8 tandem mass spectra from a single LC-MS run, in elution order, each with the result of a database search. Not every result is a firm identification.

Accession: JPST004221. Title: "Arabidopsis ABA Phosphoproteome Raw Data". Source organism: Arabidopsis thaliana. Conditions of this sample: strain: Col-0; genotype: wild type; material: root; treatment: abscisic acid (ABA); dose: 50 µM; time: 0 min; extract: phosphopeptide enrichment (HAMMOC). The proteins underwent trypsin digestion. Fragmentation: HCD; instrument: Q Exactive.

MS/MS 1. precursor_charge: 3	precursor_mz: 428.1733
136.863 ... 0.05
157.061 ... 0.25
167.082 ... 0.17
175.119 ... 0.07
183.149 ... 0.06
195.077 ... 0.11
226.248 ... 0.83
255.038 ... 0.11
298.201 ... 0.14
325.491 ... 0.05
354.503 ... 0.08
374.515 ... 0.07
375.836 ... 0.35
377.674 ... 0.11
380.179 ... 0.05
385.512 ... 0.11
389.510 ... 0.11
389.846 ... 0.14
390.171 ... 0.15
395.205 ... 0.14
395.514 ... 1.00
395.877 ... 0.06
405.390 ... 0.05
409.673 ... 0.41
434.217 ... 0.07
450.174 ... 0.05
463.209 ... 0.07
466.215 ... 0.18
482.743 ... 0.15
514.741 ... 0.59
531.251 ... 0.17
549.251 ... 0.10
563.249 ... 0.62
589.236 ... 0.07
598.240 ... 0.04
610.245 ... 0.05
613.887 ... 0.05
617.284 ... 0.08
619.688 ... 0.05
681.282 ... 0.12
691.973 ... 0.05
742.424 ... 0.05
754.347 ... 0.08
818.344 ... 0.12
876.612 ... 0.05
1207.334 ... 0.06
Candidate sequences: {"SS(ph)PIHAM(ox)QC(cam)R": "95%"}
Formula: C47H80N17O19PS2; Calculated mass: 1281.4995 Da; Mass error: -1.1 ppm
Labelled peaks: y1 +R = 175.119, y3 +QC(cam) = 463.209, y4 +M(ox) = 610.245, y5 +A = 681.282, y6 +H = 818.344, y6^2 = 409.673, y7^2 +I = 466.215, y8^2 +P = 514.741, y9^2 +S(ph) = 598.240, b2 +SS(ph) = 255.038, y5-64 = 617.284, y6-64 = 754.347, y6-64^2 = 377.674, y7-64^2 = 434.217, y8-64^2 = 482.743, y9-98^2 = 549.251, y9-18^2 = 589.236, b2-98 = 157.061, p-98^3 = 395.514

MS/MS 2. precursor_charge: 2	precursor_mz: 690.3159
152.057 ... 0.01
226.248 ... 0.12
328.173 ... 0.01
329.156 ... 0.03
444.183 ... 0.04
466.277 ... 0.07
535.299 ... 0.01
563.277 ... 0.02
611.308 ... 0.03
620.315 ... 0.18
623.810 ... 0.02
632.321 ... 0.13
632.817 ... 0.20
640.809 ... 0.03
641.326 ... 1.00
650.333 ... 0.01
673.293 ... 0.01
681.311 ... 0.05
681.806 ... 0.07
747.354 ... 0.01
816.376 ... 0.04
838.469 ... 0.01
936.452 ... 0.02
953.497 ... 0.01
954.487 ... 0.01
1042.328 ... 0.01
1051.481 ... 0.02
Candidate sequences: {"GRDDFRS(ph)PPPR": "90%"}
Formula: C55H87N20O20P; Calculated mass: 1378.6143 Da; Mass error: +2.1 ppm
Labelled peaks: y4 = 466.277, y7 +FRS(ph) = 936.452, y8 +D = 1051.481, b3 +GRD = 329.156, b4 +D = 444.183, b6 +FR = 747.354, y5-98 = 535.299, y7-98 = 838.469, y8-98 = 953.497, b7-98 = 816.376, p-98^2 = 641.326, p-18^2 = 681.311, p-17^2 = 681.806

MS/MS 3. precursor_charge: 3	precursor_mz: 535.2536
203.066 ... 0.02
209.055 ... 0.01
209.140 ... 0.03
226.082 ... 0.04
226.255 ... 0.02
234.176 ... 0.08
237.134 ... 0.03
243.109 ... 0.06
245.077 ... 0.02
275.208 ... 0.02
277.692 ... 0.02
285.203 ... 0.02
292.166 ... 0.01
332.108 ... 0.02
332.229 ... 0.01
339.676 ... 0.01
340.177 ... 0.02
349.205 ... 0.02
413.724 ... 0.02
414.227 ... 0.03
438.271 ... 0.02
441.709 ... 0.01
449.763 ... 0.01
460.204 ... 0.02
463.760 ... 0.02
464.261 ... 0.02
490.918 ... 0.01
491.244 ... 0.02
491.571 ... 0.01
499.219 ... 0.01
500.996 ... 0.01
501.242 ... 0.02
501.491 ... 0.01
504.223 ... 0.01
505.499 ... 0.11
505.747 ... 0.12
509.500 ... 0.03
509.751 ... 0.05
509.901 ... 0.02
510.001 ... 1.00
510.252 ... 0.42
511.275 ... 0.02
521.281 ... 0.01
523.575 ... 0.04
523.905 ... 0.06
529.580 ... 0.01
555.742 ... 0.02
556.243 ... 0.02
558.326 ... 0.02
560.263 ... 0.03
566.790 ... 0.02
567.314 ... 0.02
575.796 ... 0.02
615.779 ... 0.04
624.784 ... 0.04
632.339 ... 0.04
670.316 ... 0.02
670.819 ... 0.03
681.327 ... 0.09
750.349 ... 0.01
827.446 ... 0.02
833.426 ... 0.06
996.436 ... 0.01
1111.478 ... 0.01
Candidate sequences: {"NQLESIGHS(ph)PEGKK": "85%"}
Formula: C64H107N20O26P; Calculated mass: 1602.7403 Da; Mass error: -0.8 ppm
Labelled peaks: y2 +KK = 275.208, y3 +G = 332.229, y5 +PE = 558.326, y8^2 +GHS(ph) = 460.204, y10^2 +SI = 560.263, y11^2 +E = 624.784, y12^2 +L = 681.327, b2 +NQ = 243.109, y10-98^2 = 511.275, y11-98^2 = 575.796, y11-18^2 = 615.779, y12-98^2 = 632.339, b2-17 = 226.082, p-17^3 = 529.580

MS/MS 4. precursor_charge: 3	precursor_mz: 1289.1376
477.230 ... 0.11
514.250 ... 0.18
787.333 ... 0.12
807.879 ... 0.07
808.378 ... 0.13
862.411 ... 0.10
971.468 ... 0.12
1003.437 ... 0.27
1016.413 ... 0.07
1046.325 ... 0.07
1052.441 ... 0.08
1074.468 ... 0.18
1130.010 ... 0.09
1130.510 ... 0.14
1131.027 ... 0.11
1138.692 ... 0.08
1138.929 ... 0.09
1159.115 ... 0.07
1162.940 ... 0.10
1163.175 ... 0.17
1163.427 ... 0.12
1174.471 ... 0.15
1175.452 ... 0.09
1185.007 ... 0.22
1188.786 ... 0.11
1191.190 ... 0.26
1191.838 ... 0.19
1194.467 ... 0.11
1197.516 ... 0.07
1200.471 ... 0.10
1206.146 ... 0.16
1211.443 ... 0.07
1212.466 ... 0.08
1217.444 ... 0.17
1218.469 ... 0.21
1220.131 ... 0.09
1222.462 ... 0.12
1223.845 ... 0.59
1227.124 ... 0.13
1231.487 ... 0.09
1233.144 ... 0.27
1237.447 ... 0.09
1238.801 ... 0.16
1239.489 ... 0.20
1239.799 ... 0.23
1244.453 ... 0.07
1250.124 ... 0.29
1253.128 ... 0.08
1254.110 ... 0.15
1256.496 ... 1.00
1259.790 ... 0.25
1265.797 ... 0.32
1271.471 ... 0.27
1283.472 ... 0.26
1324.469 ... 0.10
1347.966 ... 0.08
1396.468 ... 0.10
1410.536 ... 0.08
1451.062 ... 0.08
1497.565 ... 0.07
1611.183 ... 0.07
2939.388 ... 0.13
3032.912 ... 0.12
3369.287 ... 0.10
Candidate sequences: {"REEEESKDAPAESDAEEEAEDDDNEGDDS(ph)DNESK": "55%"}
Labelled peaks: y4 = 477.230, y9 = 1046.325, y25^2 = 1396.468, b8 = 1003.437, b9 +A = 1074.468, b14^2 = 787.333, b18^2 = 1016.413, b22^2 = 1231.487, b25^2 +DNE = 1410.536, p-17^3 = 1283.472

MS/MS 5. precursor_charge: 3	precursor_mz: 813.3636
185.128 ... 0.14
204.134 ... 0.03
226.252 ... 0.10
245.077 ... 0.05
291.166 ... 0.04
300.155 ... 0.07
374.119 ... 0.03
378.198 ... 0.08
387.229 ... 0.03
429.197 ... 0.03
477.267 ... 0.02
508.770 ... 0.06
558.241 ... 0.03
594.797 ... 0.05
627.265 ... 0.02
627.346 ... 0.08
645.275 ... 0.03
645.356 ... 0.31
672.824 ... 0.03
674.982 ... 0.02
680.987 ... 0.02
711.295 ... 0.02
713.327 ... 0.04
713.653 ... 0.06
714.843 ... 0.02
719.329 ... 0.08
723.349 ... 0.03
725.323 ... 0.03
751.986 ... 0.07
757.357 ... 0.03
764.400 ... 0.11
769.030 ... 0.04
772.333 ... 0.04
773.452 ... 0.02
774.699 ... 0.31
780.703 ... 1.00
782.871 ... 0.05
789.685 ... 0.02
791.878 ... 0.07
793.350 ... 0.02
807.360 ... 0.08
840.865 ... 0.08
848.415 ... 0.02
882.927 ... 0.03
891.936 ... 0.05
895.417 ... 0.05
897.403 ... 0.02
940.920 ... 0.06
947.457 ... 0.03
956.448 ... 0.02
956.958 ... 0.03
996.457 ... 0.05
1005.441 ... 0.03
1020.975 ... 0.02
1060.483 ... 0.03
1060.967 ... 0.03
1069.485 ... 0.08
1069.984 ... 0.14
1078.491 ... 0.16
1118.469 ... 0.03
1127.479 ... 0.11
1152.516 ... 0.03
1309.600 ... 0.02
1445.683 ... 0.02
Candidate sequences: {"AIDEESLHTSS(ph)GDNEKPAVSSGK": "50%", "AIDEESLHTS(ph)SGDNEKPAVSSGK": "45%"}
Positional isomers that this scan does not fully resolve.
Labelled peaks for the first candidate: y2 +GK = 204.134, y3 +S = 291.166, y4 +S = 378.198, y5 +V = 477.267, y7 +PA = 645.356, y8 +K = 773.452, y8^2 = 387.229, y10^2 +NE = 508.770, y12^2 +GD = 594.797, y15^2 +TSS(ph) = 772.333, y16^2 +H = 840.865, y17^2 +L = 897.403, y18^2 +S = 940.920, y19^2 +E = 1005.441, y21^2 +DE = 1127.479, y21^3 = 751.986, y22^3 +I = 789.685, b2 +AI = 185.128, b3 +D = 300.155, b4 +E = 429.197, b5 +E = 558.241, b6 +S = 645.275, b8 +LH = 895.417, b9 +T = 996.457, y7-18 = 627.346, y14-98^2 = 672.824, y15-98 = 1445.683, y15-98^2 = 723.349, y16-98^2 = 791.878, y17-98^2 = 848.415, y18-98^2 = 891.936, y19-98^2 = 956.448, y20-98^2 = 1020.975, y20-18^2 = 1060.967, y21-98^2 = 1078.491, y21-18^2 = 1118.469, b6-18 = 627.265, b11-98 = 1152.516, p-98^3 = 780.703, p-18^3 = 807.360, internal DE = 245.077, internal DEE = 374.119, y19-98^2 isotope = 956.958

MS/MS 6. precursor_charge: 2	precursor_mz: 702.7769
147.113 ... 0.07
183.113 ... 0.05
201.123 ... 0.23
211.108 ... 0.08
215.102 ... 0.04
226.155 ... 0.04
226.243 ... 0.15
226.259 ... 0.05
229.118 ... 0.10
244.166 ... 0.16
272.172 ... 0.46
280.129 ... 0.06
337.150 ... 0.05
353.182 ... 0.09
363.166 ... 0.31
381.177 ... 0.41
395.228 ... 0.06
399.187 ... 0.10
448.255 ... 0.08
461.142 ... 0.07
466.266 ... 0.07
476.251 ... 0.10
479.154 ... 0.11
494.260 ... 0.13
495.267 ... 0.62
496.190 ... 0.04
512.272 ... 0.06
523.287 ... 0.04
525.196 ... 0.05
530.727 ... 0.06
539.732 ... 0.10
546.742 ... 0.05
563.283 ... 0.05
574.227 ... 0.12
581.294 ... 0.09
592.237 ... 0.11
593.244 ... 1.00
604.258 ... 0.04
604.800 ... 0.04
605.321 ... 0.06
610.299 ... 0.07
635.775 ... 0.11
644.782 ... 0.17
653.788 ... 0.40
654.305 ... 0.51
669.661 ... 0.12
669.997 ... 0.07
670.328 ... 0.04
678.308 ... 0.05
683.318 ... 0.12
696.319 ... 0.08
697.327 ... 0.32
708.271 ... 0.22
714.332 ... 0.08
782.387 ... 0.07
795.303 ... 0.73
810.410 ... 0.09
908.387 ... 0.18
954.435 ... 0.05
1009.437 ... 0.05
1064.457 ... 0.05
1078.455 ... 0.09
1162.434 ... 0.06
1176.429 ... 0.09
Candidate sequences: {"EVS(ph)TLSDPGS(ph)PR": "95%"}
Formula: C51H87N15O27P2; Calculated mass: 1403.5371 Da; Mass error: +1.5 ppm
Labelled peaks: y2 +PR = 272.172, y4 +GS(ph) = 496.190, y5 +P = 593.244, y6 +D = 708.271, y7 +S = 795.303, y8 +L = 908.387, y9 +T = 1009.437, y10 +S(ph) = 1176.429, b2 +EV = 229.118, y5-98 = 495.267, y6-98 = 610.299, y7-98 = 697.327, y8-98 = 810.410, y10-98 = 1078.455, y10-98^2 = 539.732, b2-18 = 211.108, b4-98 = 399.187, b4-18 = 479.154, b5-98 = 512.272, b5-18 = 592.237, b7-98 = 714.332, a2 = 201.123, p-98^2 = 653.788

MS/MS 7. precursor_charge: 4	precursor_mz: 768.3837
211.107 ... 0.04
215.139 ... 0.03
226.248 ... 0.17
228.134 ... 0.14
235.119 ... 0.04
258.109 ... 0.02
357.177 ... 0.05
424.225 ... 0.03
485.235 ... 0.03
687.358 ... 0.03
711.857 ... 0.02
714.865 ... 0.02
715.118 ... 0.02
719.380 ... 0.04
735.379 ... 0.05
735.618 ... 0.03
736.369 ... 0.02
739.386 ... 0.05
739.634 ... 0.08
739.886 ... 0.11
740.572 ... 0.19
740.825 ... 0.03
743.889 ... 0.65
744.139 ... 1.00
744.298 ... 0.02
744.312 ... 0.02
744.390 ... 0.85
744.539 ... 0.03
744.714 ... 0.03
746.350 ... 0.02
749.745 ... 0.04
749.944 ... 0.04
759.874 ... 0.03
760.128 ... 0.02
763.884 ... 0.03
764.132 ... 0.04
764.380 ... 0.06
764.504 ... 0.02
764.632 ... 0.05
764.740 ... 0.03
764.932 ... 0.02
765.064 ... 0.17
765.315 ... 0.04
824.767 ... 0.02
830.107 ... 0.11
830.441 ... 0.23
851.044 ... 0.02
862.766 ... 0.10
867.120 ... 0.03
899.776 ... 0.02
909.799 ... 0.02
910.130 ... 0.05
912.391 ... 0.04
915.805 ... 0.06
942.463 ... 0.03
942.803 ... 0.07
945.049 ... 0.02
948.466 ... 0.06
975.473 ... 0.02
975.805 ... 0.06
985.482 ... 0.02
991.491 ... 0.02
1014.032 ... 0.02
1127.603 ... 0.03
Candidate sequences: {"VQEQPHVEQESAFSTRPS(ph)PARPVSAKK": "25%", "VQEQPHVEQESAFSTRPSPARPVS(ph)AKK": "15%", "VQEQPHVEQES(ph)AFSTRPSPARPVSAKK": "10%", "VQEQPHVEQESAFS(ph)TRPSPARPVSAKK": "5%"}
Positional isomers that this scan does not fully resolve.
Labelled peaks for the first candidate: y23^3 = 862.766, y25^3 +EQ = 948.466, b2 +VQ = 228.134, b3 +E = 357.177, b4 +Q = 485.235, b26^3 = 975.473, y21-98^2 = 1127.603, b2-17 = 211.107, b13-18^2 = 746.350, p-98^4 = 743.889, p-18^4 = 763.884, p-17^4 = 764.132, p-98^4 isotope = 744.139, p-98^4 2nd isotope = 744.390, p-17^4 isotope = 764.380, p-17^4 2nd isotope = 764.632, b26^3 isotope = 975.805

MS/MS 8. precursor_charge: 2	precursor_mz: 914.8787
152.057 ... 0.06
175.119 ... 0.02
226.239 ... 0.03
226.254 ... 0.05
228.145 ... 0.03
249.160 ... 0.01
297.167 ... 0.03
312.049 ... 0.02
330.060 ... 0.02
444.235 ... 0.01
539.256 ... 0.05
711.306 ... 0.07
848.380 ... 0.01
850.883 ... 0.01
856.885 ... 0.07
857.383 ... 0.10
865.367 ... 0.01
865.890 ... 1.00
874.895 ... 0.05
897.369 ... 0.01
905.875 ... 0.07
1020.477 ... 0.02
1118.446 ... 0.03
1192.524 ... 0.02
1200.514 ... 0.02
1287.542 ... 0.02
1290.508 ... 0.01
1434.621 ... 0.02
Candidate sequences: {"RAS(ph)FSSSLSDGDNSYR": "90%"}
Formula: C71H110N23O32P; Calculated mass: 1827.7425 Da; Mass error: +0.2 ppm
Labelled peaks: y1 +R = 175.119, y4 +NSY = 539.256, y6 +GD = 711.306, y11 = 1200.514, y12 +S = 1287.542, y13 +F = 1434.621, b2 +RA = 228.145, b10 = 1118.446, b12 +GD = 1290.508, b3-98 = 297.167, b4-98 = 444.235, b10-98 = 1020.477, b12-98 = 1192.524, p-98^2 = 865.890, p-18^2 = 905.875